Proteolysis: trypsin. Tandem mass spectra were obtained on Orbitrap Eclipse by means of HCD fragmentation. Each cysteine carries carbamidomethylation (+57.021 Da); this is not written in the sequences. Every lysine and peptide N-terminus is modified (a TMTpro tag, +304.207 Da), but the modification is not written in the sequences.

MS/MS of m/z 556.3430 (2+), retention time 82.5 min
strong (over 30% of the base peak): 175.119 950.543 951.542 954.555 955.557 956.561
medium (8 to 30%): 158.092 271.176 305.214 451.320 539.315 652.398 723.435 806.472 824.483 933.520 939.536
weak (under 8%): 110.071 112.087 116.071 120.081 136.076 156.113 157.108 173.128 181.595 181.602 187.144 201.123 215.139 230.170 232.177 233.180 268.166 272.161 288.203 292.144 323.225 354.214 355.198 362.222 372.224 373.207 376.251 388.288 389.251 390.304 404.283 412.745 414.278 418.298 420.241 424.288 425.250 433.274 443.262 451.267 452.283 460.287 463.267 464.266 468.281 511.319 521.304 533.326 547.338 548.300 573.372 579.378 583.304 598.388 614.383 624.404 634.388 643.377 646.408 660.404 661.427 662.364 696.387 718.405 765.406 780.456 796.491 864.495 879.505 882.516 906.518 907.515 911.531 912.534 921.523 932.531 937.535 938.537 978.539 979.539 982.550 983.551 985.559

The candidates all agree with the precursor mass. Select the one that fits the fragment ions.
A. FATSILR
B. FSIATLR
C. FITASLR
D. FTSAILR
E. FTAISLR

FSIATLR, listed as B.

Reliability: 99%
Identified fragments:
112.09,Imm-R-NH3
120.08,Imm-F
157.11,y1-H2O
158.09,y1-NH3
175.12,y1
271.18,y2-NH3
272.16,int SIA
288.20,y2
305.21,whole tag
372.22,y3-NH3
373.21,int SIAT
389.25,y3
424.29,a1
443.26,y4-NH3
452.28,b1
460.29,y4
511.32,a2
521.30,b2-H2O
539.32,b2
547.34,p-H2O++
573.37,y5
624.40,a3
634.39,b3-H2O
643.38,y6-NH3
652.40,b3
660.40,y6
723.44,b4
796.49,a5
806.47,b5-H2O
824.48,b5